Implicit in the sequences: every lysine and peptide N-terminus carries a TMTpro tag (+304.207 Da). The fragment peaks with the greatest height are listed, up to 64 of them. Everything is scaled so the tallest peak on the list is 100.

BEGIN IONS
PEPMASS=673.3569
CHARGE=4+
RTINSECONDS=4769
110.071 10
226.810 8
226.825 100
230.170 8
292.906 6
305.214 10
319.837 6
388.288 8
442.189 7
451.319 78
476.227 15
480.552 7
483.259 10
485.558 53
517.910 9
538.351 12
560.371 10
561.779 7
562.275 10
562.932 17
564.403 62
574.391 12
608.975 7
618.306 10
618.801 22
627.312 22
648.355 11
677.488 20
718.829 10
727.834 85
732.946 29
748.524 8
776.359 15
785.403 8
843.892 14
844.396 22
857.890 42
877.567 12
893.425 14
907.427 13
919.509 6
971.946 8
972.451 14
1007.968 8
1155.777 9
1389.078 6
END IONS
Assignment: DLDHAHENW[Dioxidation]PYVEALLK (0.90)
Theoretical neutral mass: 2689.3997 Da | Precursor error: -0.5 ppm | Explained intensity: 56% | Bonds covered: 12 of 16 | Source protein: PLD phosphodiesterase domain-containing protein (Bd1257, Q6MNJ6) | Taxon: Bdellovibrio bacteriovorus | Order not fixed by the main ion series: D1-D3, A5-E7
Peaks accounted for:
727.834  b9^2+
451.319  y1
564.403  y2
485.558  b9^3+
857.890  b11^2+
618.801  b8^2+
677.488  y3
776.359  b10^2+
972.451  b13^2+ isotope
907.427  b12^2+
877.567  y5
648.355  b3
718.829  b9-H2O^2+
110.071  H immonium
305.214  intact tag
517.910  b10^3+
748.524  y4
785.403  b4
971.946  b13^2+
561.779  b7^2+

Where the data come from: Digested with trypsin. Measurements were performed with Orbitrap Fusion Lumos as the instrument.